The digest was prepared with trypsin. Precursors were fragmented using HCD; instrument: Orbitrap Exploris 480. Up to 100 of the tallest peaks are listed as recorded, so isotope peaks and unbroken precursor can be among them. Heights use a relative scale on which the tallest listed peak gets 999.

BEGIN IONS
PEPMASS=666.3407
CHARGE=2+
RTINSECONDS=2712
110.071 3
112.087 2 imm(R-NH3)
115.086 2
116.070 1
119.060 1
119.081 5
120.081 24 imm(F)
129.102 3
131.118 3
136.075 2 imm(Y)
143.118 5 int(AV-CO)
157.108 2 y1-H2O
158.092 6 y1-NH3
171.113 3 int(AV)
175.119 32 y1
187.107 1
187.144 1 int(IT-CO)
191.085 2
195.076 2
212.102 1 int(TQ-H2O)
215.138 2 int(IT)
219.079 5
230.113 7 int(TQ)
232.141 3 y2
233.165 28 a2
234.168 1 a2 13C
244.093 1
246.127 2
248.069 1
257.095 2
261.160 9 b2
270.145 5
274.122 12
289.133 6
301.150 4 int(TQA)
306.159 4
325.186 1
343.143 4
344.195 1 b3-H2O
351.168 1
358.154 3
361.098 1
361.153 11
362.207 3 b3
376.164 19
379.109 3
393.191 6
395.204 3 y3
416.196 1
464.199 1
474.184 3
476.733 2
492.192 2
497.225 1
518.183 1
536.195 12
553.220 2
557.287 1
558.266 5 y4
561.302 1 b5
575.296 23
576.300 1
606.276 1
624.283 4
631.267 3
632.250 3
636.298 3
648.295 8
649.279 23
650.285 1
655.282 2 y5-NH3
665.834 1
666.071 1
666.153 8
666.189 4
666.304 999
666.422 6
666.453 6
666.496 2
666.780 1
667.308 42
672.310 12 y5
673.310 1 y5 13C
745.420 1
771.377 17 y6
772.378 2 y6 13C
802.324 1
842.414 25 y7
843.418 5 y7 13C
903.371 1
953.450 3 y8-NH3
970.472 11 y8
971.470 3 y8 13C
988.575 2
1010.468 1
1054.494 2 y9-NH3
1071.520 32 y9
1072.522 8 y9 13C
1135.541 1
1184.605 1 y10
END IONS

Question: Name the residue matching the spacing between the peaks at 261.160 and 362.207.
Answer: Gap: 101.047 | Match: threonine (T) | Residue mass: 101.048

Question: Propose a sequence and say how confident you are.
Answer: FITQAVNYYGR, probability 0.99